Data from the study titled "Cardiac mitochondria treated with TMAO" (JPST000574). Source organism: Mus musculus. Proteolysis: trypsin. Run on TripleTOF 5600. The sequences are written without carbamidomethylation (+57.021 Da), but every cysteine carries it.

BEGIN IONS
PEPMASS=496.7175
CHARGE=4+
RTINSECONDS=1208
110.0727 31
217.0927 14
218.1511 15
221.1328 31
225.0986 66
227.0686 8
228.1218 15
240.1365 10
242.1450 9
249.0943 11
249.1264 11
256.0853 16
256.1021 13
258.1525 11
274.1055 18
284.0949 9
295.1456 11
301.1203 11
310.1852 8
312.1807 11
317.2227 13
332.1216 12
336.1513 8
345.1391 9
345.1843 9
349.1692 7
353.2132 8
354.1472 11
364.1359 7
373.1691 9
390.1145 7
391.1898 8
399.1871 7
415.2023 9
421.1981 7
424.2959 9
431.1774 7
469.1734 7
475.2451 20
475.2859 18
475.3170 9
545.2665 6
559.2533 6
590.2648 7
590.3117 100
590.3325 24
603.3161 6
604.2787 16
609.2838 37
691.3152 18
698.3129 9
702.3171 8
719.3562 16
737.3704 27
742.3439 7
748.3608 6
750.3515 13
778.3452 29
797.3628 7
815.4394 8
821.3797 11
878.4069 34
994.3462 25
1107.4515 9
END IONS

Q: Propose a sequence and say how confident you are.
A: SHSHEDEDGIVSSEYHR (0.99)

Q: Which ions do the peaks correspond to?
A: 110.0727 [imm. H], 225.0986 [b2], 295.1456 [y2-NH3], 312.1807 [y2], 332.1216 [b9+++], 431.1774 [b4-H2O], 469.1734 [b8++], 475.2451 [y3], 604.2787 [y4], 691.3152 [y5], 778.3452 [y6], 994.3462 [b9], 1107.4515 [b10]

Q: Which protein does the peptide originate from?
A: Histidine rich calcium binding protein (Hrc, G5E8J6), residues 139 to 155.

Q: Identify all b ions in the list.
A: b2, b8, b9 and b10.

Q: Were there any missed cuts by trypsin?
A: No site was missed.